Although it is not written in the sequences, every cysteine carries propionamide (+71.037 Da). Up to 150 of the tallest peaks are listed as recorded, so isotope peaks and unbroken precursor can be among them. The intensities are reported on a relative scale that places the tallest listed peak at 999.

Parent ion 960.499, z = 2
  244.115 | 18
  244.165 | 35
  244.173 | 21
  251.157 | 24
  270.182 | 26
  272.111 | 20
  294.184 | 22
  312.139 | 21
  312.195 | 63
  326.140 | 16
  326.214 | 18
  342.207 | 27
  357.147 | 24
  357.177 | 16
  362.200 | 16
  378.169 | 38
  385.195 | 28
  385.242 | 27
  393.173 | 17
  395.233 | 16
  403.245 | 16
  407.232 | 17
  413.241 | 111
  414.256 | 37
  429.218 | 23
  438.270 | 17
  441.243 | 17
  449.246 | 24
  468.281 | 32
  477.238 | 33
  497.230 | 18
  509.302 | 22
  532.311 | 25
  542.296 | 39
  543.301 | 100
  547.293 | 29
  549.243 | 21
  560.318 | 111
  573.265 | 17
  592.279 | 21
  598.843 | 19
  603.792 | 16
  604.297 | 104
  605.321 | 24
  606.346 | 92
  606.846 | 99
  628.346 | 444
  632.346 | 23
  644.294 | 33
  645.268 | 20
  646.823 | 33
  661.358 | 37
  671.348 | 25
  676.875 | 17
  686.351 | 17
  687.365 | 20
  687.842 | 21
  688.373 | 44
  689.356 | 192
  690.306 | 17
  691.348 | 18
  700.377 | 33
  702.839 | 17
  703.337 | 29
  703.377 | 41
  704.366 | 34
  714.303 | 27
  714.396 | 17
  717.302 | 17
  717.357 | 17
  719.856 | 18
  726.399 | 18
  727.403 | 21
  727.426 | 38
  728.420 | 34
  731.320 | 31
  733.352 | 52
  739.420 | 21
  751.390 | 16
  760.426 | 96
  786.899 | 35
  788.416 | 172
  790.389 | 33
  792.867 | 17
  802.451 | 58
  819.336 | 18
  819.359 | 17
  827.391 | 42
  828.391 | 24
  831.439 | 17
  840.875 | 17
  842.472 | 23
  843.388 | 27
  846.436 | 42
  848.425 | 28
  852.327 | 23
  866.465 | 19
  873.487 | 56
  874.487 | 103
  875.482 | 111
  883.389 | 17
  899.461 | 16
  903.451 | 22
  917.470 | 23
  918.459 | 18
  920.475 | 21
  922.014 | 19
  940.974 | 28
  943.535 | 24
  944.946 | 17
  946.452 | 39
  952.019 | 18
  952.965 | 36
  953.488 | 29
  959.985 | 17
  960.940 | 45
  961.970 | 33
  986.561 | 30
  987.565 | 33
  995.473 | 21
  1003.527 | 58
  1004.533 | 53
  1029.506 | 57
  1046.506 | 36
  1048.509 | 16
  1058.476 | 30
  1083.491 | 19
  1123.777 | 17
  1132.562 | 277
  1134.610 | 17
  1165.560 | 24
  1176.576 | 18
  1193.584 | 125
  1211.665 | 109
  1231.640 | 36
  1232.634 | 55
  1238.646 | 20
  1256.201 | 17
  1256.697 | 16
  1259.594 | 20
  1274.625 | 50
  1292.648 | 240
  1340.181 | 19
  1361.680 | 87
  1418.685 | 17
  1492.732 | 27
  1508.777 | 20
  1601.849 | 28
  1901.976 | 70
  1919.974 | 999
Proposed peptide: TPITFEVEEFVPCIPK, 95%
Modifications: only the fixed ones
Formula: C90H138N18O26S
Matched intensity: 35%
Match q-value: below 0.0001
From protein: Dedicator of cytokinesis protein 9 (DOCK9, Q9BZ29)
Position in protein: 616-631
Taxon: Homo sapiens
Observed mass: 1918.983 Da
Ions assigned:
ion	m/z
y2	244.165
b3-H2O	294.184
b3	312.195
int TFE	378.169
b4-H2O	395.233
b4	413.241
int TFEV	477.238
a5	532.311
b5-H2O	542.296
b5	560.318
y5	628.346
a6	661.358
b6-H2O	671.348
b6	689.356
y6	727.426
a7	760.426
b7	788.416
y7	874.487
b8-H2O	899.461
b8	917.470
y8	1003.527
y8+i	1004.533
b9	1046.506
y9	1132.562
b10	1193.584
y10	1231.640
b11-H2O	1274.625
b11	1292.648

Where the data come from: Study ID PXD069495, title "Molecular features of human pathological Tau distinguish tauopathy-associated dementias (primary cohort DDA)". The sample material stems from Homo sapiens. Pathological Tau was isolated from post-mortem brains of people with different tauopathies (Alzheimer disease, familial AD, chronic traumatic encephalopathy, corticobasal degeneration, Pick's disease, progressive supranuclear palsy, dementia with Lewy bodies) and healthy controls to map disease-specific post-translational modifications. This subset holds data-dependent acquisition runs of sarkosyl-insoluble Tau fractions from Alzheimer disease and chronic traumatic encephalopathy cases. Experimental condition: material: cerebral cortex; clinical group: chronic traumatic encephalopathy; extract: sarkosyl-insoluble fraction. Proteins were digested with trypsin. Recorded on timsTOF Pro.